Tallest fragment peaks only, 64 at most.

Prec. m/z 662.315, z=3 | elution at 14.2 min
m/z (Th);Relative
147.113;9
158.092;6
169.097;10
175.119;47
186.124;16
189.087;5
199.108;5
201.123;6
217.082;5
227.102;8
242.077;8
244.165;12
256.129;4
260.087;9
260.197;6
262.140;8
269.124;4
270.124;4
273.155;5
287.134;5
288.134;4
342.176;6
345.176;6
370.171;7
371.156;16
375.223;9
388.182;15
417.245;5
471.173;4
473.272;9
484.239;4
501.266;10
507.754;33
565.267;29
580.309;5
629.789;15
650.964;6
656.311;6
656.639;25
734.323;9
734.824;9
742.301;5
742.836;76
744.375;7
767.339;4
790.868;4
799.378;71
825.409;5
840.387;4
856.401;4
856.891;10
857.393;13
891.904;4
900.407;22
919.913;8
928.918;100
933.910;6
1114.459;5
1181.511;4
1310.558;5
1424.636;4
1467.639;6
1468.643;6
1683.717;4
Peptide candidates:
  KGSDIPEEDRDYYLER (0.99)
Modified residues: none | Calculated mass: 1983.9174 Da | Intensity explained: 83% | Bond coverage: 11 of 15 | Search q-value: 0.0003 | Observed mass: 1983.923 Da | Residues whose order the peaks leave open: P6-E7, R10-Y12, L14-E15
Peak assignments:
175.119: y1
417.245: y3
580.309: y4
507.754: y7^2
565.267: y8^2
629.789: y9^2
742.836: y11^2
799.378: y12^2
856.891: y13^2
900.407: y14^2
928.918: y15^2
186.124: b2
273.155: b3
388.182: b4
501.266: b5
856.401: b8
158.092: y1-NH3
287.134: y2-NH3
840.387: y6-H2O
1467.639: y11-NH3
734.323: y11-NH3^2
790.868: y12-NH3^2
919.913: y15-H2O^2
169.097: b2-NH3
256.129: b3-NH3
370.171: b4-H2O
371.156: b4-NH3
484.239: b5-NH3
473.272: a5
656.311: p-H2O^3
656.639: p-NH3^3
199.108: int(PE-CO)
227.102: int(PE)
242.077: int(GSD-H2O)
260.087: int(GSD)
471.173: int(PEED)
742.301: int(PEEDRD)
734.824: y11-NH3^2 M+1
857.393: y13^2 M+1
1468.643: y11-NH3 M+1

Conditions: Digestion enzyme: trypsin. Acquired on Q Exactive with HCD.